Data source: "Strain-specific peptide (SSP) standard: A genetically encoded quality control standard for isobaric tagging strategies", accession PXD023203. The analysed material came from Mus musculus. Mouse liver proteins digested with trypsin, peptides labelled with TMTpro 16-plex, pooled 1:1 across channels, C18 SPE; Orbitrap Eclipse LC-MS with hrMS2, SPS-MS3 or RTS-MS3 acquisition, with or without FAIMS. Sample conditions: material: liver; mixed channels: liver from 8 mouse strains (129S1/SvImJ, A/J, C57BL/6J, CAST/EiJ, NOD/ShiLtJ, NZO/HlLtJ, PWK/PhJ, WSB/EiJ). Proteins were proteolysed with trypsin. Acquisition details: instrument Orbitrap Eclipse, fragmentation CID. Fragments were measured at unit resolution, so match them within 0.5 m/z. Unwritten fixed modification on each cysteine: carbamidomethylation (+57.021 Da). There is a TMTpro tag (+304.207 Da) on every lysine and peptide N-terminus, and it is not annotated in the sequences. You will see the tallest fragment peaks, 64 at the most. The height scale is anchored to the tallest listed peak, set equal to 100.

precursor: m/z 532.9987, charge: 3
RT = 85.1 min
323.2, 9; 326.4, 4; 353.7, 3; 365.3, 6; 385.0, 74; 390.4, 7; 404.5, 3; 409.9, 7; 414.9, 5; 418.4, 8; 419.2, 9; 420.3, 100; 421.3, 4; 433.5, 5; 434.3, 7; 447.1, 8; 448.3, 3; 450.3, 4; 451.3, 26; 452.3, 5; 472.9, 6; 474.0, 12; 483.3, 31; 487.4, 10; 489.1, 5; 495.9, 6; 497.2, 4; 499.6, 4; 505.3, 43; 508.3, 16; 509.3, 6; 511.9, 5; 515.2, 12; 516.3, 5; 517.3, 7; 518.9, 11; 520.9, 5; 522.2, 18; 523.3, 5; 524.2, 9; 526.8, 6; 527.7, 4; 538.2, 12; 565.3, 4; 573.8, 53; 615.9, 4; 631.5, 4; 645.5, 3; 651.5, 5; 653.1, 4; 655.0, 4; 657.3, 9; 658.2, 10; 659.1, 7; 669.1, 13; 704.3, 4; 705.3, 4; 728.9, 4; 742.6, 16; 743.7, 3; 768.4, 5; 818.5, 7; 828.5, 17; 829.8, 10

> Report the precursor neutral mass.
Mass (neutral) 1595.974 Da, computed as (m/z − 1.00728) × 3.

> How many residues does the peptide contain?
9 residues long.

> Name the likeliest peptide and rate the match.
ISSLLQEAK
Confidence: 99%

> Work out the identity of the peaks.
418.4 b1, 451.3 y1, 452.3 y1 13C, 474.0 b6^2, 487.4 b2-18, 505.3 b2, 522.2 y2, 523.3 y2 13C, 573.8 b8^2, 651.5 y3, 818.5 b5